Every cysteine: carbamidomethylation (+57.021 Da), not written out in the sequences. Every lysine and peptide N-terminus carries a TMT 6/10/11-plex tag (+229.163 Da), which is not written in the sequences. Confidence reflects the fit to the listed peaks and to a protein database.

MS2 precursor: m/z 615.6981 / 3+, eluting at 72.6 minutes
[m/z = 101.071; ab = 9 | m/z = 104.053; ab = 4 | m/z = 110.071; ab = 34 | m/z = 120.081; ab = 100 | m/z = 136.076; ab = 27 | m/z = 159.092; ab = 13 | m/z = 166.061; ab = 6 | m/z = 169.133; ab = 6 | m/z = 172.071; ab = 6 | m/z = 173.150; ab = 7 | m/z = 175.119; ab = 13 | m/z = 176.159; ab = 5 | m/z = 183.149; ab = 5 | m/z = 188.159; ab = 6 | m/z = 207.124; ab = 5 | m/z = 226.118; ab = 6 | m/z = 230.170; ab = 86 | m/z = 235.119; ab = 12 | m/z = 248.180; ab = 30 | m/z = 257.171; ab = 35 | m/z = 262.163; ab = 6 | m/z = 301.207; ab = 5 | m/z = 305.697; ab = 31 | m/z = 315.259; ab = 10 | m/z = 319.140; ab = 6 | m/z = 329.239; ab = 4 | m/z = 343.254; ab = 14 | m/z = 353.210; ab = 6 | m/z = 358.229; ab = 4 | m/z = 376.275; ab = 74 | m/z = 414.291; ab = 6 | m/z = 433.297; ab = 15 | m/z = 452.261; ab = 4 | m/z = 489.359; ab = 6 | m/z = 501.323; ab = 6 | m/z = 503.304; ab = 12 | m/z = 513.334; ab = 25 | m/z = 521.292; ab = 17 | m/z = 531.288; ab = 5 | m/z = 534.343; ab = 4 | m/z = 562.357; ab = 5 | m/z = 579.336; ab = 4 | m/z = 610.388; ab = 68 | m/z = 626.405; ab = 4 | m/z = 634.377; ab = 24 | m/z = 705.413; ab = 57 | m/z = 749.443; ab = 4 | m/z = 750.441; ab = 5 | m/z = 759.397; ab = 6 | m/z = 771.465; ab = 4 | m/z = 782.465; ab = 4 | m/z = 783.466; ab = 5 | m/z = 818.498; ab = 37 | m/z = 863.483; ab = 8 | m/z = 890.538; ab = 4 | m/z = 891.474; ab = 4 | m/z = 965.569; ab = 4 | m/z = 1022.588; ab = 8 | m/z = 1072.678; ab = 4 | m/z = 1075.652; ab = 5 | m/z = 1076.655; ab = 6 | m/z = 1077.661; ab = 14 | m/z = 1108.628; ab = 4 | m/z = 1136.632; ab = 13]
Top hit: AGYLALFGNVPHK
Est. probability: 0.99
Other candidates: n/a
Modifications: only the fixed ones
Mass error: +0.6 ppm
Intensity explained: 70%
Bonds covered: 12 of 12
Measured neutral mass: 1844.072 Da
Residues the ladder does not order: none
Labelled peaks:
- 376.275: y1
- 513.334: y2
- 257.171: y2²⁺
- 610.388: y3
- 305.697: y3²⁺
- 301.207: b1
- 358.229: b2
- 521.292: b3
- 634.377: b4
- 705.413: b5
- 818.498: b6
- 965.569: b7
- 1022.588: b8
- 1136.632: b9
- 1108.628: a9
- 172.071: int GN
- 207.124: int PH-CO
- 235.119: int PH
- 319.140: int FGN
- 110.071: Imm-H
- 120.081: Imm-F
- 136.076: Imm-Y
- 230.170: whole tag
Apparently also in the isolation window: TTFLGNPVTFTGK, 3+, precursor 614.36. Ions: y2 433.297, y3 534.343, b3 579.336, b5 749.443, y5 782.465, b6 863.483

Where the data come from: The sample was taken from Oreochromis niloticus niloticus. Sample conditions: fraction: 10. The digestion used trypsin. Recorded with HCD fragmentation (instrument: Q Exactive).